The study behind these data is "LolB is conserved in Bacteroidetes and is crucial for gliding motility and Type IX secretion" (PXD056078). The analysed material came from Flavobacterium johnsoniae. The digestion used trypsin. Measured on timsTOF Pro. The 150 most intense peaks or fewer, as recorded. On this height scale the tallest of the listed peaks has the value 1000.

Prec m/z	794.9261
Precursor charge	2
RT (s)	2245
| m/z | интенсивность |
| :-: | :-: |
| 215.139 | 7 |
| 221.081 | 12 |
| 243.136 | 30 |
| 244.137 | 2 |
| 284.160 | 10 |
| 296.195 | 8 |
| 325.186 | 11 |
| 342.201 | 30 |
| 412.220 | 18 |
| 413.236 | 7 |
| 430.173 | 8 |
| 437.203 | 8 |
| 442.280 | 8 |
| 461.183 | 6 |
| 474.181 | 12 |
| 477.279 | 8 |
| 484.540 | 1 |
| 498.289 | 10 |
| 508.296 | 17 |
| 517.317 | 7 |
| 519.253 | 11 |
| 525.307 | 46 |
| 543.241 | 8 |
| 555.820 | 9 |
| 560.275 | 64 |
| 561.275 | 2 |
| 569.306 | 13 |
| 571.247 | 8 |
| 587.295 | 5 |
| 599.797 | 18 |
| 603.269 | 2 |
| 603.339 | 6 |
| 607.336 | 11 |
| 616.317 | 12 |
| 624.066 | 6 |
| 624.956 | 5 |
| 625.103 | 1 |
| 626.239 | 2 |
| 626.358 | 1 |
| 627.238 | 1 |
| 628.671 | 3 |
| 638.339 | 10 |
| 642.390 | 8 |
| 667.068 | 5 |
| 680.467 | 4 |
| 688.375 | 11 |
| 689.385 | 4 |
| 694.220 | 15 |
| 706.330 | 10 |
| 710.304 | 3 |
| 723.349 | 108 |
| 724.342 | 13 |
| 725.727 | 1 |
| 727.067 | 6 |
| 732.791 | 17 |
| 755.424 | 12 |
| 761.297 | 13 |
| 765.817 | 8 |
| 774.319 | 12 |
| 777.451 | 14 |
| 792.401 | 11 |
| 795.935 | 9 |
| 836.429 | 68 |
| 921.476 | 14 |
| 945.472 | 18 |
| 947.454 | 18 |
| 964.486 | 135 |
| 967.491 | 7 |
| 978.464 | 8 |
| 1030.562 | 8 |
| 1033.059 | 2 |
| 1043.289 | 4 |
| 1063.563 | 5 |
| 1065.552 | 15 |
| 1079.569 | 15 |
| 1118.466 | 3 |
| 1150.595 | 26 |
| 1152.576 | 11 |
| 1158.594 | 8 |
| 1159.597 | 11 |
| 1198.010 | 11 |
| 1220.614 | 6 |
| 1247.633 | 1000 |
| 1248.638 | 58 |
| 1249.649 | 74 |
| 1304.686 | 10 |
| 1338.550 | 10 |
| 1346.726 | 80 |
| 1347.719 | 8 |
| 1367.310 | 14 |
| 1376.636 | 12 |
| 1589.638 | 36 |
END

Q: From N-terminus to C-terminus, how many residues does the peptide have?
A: Residue count: 14.

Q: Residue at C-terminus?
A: Arginine, written R.

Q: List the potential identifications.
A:
1. ELVPSVQLYSSNPR: 0.99

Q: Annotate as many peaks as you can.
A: 560.275 -> y(5) | 723.349 -> y(6) | 836.429 -> y(7) | 964.486 -> y(8) | 1063.563 -> y(9) | 1150.595 -> y(10) | 1247.633 -> y(11) | 1346.726 -> y(12) | 243.136 -> b(2) | 342.201 -> b(3) | 706.330 -> y(6)-NH3 | 947.454 -> y(8)-NH3 | 607.336 -> b(6)-H2O | 215.139 -> a(2) | 284.160 -> int. VPS | 412.220 -> int. PSVQ | 525.307 -> int. PSVQL | 244.137 -> b(2) iso1 | 561.275 -> y(5) iso1 | 1248.638 -> y(11) iso1 | 1249.649 -> y(11) iso2 | 1347.719 -> y(12) iso1

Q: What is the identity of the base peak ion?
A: The signal at m/z 1247.633 is annotated y(11): the last 11 residues (PSVQLYSSNPR), charge 1+.

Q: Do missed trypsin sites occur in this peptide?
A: No site was missed.